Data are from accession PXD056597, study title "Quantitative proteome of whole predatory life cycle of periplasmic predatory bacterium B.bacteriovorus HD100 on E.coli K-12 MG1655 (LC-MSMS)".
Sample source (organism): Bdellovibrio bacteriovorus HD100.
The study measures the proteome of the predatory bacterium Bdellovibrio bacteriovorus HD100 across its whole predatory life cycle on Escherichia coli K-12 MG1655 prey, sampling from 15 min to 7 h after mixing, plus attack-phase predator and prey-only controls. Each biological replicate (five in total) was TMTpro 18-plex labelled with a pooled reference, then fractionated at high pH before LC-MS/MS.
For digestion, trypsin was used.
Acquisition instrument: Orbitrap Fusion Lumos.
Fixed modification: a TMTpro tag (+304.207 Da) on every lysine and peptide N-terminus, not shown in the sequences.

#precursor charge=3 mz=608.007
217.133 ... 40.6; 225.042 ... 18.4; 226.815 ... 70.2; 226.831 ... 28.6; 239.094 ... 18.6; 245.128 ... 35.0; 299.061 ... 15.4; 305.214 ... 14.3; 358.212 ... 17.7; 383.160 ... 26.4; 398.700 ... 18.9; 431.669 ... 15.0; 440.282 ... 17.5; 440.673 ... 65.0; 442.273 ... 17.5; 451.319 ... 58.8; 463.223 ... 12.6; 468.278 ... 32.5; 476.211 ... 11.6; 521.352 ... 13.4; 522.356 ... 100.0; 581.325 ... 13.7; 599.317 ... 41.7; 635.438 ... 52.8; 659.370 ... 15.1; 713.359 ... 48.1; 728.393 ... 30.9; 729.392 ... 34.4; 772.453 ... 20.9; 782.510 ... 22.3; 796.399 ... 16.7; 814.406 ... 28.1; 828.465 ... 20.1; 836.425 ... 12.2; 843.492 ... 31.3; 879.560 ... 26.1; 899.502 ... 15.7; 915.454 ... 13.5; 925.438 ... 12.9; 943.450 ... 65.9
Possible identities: {"YMNTEPFLAK": 0.99}
Formula: C72[13C]14H134N14[15N]4O22S; Monoisotopic mass: 1820.9992 Da; Cleavages seen: 9 of 9; Protein's organism: Bdellovibrio bacteriovorus; Precursor neutral mass: 1820.999 Da; Order not shown by the fragments: none
Explained peaks:
217.133 ... 40.6 [internal PF-CO]; 225.042 ... 18.4 [unknown]; 226.815 ... 70.2 [unknown]; 226.831 ... 28.6 [unknown]; 239.094 ... 18.6 [unknown]; 245.128 ... 35.0 [internal PF]; 299.061 ... 15.4 [unknown]; 305.214 ... 14.3 [cleaved tag]; 358.212 ... 17.7 [internal PFL]; 383.160 ... 26.4 [unknown]; 398.700 ... 18.9 [unknown]; 431.669 ... 15.0 [unknown]; 440.282 ... 17.5 [y5^2]; 440.673 ... 65.0 [unknown]; 442.273 ... 17.5 [unknown]; 451.319 ... 58.8 [y1]; 463.223 ... 12.6 [unknown]; 468.278 ... 32.5 [b1]; 476.211 ... 11.6 [unknown]; 521.352 ... 13.4 [unknown]; 522.356 ... 100.0 [y2]; 581.325 ... 13.7 [unknown]; 599.317 ... 41.7 [b2]; 635.438 ... 52.8 [y3]; 659.370 ... 15.1 [unknown]; 713.359 ... 48.1 [b3]; 728.393 ... 30.9 [unknown]; 729.392 ... 34.4 [unknown]; 772.453 ... 20.9 [unknown]; 782.510 ... 22.3 [y4]; 796.399 ... 16.7 [b4-H2O]; 814.406 ... 28.1 [b4]; 828.465 ... 20.1 [unknown]; 836.425 ... 12.2 [unknown]; 843.492 ... 31.3 [unknown]; 879.560 ... 26.1 [y5]; 899.502 ... 15.7 [unknown]; 915.454 ... 13.5 [a5]; 925.438 ... 12.9 [b5-H2O]; 943.450 ... 65.9 [b5]